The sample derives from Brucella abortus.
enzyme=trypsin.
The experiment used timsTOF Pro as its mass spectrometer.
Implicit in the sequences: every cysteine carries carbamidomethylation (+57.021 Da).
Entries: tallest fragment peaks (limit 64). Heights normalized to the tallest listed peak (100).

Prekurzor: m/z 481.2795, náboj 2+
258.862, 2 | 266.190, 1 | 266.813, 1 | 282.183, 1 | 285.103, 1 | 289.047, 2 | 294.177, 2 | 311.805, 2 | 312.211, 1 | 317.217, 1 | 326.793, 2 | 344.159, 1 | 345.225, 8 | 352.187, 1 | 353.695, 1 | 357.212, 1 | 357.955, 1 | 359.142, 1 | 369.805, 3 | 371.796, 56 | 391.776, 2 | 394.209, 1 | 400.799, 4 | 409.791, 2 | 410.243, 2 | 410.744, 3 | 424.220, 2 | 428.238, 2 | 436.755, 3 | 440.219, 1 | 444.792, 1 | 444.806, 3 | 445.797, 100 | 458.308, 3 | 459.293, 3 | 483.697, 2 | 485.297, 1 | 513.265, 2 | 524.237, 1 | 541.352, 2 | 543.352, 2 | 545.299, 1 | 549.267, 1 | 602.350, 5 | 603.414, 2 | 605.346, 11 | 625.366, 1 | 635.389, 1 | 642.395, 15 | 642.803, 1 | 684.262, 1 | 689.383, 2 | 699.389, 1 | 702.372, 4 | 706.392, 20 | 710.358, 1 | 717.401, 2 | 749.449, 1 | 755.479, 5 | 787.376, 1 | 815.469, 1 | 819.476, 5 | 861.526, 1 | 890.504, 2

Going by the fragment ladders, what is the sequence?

Precursor (2+) at m/z 481.2795: neutral mass 960.544 Da.

From the C-terminus, the y series, with water plus one proton (19.018) as its origin:
y ion 345.225: +326.207 = unidentified residues
y ion 458.308: +113.083 = L/I
y ion 605.346: +147.038 = M(+15.99)
y ion 706.392: +101.046 = T
y ion 819.476: +113.084 = L/I
y ion 890.504: +71.028 = A
Gap from the last y ion to MH+: 71.05 = A

What the steps support is AALTM[Oxidation]L<gap 326.207>; they leave the rest open. Each L may be isoleucine.

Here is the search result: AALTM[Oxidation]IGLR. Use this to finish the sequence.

326.207 = GLR (calculated 326.207)
Peptide mass: 960.543 Da (calculated).

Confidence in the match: almost certain
Peak labels:
345.23,y3 +GLR
458.31,y4 +I
605.35,y5 +M[Oxidation]
706.39,y6 +T
353.70,y6++
819.48,y7 +L
410.24,y7++
890.50,y8 +A
357.21,b4
642.40,y6-CH4SO
755.48,y7-CH4SO
436.76,y8-H2O++